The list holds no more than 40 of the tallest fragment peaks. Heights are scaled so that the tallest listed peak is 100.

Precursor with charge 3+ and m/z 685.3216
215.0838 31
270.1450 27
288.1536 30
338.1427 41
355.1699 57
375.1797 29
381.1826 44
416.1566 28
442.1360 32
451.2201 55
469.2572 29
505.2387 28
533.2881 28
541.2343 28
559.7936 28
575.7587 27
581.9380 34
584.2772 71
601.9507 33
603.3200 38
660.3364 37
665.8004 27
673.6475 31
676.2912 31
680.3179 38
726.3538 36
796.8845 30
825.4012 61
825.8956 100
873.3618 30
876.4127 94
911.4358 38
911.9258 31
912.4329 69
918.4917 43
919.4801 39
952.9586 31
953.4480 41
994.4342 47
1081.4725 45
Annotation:
y3 +AQH 355.17
y8 918.49
y10^2+ +TV 559.79
y11^2+ +S 603.32
y12^2+ +N 660.34
y15^2+ +SGE 796.88
y16^2+ +G 825.40
y17^3+ +T 584.28
y18^2+ +A 911.44
y3-NH3 338.14
y19-H2O^2+ 952.96
y19-NH3^2+ 953.45
b2-H2O 215.08
int STV-H2O 270.15
int STV 288.15
y16^2+ iso1 825.90
Proposed sequence: MTATGSGENSTVAEHLIAQH, 0.90
Molecular formula: C84H136N26O32S | Bond coverage: 9 of 19 | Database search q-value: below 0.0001 | Protein match: COP9 signalosome complex subunit 6 (COPS6, Q7L5N1) | Organism: Homo sapiens | Neutral mass: 2052.943 Da

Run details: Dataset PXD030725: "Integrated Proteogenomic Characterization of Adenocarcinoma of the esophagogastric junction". Sample: Homo sapiens. Experimental condition: material: esophagogastric junction tissue. Protease: trypsin. The experiment used autoflex as its mass spectrometer.